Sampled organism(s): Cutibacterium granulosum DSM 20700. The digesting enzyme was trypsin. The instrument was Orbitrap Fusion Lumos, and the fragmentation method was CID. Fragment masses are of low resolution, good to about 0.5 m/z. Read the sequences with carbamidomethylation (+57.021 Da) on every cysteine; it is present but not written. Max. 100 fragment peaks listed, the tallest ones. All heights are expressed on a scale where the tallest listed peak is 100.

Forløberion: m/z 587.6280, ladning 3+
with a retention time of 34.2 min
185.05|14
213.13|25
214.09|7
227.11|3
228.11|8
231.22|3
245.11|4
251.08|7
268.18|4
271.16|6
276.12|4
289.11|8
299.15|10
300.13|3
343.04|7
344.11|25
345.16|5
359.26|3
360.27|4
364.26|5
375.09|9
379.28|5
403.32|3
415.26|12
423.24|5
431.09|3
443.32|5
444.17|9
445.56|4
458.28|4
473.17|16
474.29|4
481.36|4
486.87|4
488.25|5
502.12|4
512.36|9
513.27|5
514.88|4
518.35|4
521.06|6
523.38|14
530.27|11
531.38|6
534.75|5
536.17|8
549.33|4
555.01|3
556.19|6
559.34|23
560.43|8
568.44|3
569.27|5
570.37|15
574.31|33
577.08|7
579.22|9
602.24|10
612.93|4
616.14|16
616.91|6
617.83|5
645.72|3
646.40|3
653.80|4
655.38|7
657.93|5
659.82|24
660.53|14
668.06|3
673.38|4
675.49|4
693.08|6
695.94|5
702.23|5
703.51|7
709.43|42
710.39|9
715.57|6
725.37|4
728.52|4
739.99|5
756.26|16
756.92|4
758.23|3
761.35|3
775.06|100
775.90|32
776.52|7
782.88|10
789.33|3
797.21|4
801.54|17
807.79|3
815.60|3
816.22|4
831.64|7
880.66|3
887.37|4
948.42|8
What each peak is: {"y7": 675.49, "y12^2+": 616.14, "y13^2+ +S": 659.82, "y14^2+ +V": 709.43, "y15^2+ +M": 775.06, "b2 +VL": 213.13, "b3 +M": 344.11, "b4 +V": 443.32, "b5 +S": 530.27, "b8 +GSD": 789.33, "b5-18": 512.36, "a2": 185.05, "a4": 415.26, "a6": 559.34}
Best candidate: VLMVSGSDCHGTAISVK, very high, 98%
Chemical formula: C73H125N21O25S2
Precursor mass error: +1.4 ppm
Share of listed intensity explained: 36%
Bonds covered: 6 of 16
Protein match: Methionine--tRNA ligase (metG, U1EWJ4)
Protein positions: 44-60
Protein's organism: Cutibacterium granulosum
Measured neutral mass: 1759.862 Da
Order not shown by the fragments: V1-L2, G6-D8, C9-H10, G11-K17